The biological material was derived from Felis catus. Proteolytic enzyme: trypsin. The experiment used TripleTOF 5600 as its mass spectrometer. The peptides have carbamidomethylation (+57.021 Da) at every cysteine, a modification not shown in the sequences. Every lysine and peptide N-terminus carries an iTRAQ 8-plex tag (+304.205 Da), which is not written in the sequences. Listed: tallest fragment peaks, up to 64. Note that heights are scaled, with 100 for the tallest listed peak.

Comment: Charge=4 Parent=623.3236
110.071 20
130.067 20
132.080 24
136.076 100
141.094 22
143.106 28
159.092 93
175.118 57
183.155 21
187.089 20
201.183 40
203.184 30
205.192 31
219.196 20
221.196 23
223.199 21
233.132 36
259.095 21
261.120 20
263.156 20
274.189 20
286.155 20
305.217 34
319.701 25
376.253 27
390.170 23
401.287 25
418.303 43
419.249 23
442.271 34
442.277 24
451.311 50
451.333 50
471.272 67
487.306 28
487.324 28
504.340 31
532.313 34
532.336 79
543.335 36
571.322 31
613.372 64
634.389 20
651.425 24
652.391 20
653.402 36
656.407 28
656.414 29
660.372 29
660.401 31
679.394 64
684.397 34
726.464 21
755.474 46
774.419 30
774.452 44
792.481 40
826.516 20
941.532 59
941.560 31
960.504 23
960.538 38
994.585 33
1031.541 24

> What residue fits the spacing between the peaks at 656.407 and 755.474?
They sit 99.067 apart, and that matches valine (V) (residue mass 99.068).

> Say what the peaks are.
y(1) +R (175.118), y(3) +LL (401.287), y(4) +M (532.336), y(6) +NQ (774.419), y(7) +W (960.504), y(8) +A (1031.541), b(1) +H (442.271), b(3) +TL (656.407), b(4) +V (755.474), b(5) +A (826.516), b(6) +D (941.532), b(6)(2+) (471.272), b(2)-H2O(2+) (263.156), b(3)-H2O(2+) (319.701), immonium H (110.071), immonium Y (136.076), immonium W (159.092)

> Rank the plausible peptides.
HTLVADPYEEAWNQMLLR, 99%

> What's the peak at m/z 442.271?
The ion b(1) gives the peak at m/z 442.271; it corresponds to the first residue (H), charge 1+.

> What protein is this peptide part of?
Sodium/hydrogen exchanger (SLC9A1, A0ABI7YWM6), residues 653 to 670.

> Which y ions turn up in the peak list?
y1, y3, y4, y6, y7 and y8.

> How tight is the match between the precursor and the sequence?
Theory gives m/z 623.3243; the error is then -1.1 ppm.